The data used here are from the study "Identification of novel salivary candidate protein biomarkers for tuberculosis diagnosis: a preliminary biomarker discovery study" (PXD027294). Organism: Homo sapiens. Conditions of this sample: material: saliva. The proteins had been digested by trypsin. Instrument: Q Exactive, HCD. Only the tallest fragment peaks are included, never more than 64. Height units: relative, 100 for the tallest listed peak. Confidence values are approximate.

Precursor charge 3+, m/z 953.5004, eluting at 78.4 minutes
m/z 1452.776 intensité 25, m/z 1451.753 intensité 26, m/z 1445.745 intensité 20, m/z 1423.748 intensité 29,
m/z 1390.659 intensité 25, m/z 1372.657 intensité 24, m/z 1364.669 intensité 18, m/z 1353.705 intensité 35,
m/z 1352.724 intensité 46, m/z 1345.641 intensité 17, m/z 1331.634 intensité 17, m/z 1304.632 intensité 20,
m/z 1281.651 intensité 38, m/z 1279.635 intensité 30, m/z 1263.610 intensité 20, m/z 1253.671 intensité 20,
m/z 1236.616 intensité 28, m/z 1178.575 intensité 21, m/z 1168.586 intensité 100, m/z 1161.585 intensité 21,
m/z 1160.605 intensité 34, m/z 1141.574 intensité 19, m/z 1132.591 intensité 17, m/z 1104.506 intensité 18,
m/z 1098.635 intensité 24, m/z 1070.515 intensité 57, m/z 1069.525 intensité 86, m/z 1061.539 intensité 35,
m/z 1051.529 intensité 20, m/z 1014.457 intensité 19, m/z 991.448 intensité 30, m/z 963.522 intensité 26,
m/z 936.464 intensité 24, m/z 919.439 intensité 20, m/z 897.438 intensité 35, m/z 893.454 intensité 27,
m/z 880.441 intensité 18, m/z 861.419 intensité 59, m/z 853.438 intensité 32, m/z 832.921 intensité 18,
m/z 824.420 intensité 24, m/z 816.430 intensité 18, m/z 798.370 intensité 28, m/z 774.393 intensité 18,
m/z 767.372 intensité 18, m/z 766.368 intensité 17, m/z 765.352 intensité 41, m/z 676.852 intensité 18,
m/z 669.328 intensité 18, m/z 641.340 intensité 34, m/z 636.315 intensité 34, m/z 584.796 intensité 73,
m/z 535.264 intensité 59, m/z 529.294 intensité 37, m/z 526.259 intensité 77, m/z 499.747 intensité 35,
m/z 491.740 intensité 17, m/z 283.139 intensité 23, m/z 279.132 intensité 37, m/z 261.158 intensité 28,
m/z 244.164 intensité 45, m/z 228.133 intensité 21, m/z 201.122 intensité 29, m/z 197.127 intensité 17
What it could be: {"SVRPNDEVTAVLAVQTELK[Carbamyl]EC[Carbamidomethyl]MVVK": "85%"}
Modifications: carbamylation on K19 and carbamidomethylation on C21; Molecular formula: C121H208N34O41S2; Bond coverage: 14 of 24; Protein match: Prolactin-inducible protein (PIP, P12273); Position in protein: 45-69; Neutral mass: 2857.479 Da; Order taken from the database: S1-D6, E17-L18, C21-K25
Peak annotations: 201.122 = int(VT), 228.133 = int(VQ), 499.747 = b9++, 526.259 = b10-H2O++, 535.264 = b10++, 584.796 = b11++, 636.315 = y5, 641.340 = b12++, 669.328 = b6, 676.852 = b13++, 765.352 = y6, 798.370 = b7, 897.438 = b8, 919.439 = y7-NH3, 936.464 = y7, 1051.529 = b10-H2O, 1069.525 = b10, 1168.586 = b11, 1178.575 = y9, 1253.671 = a12, 1279.635 = y10, 1281.651 = b12, 1352.724 = b13, 1390.659 = y11-NH3, 1451.753 = b14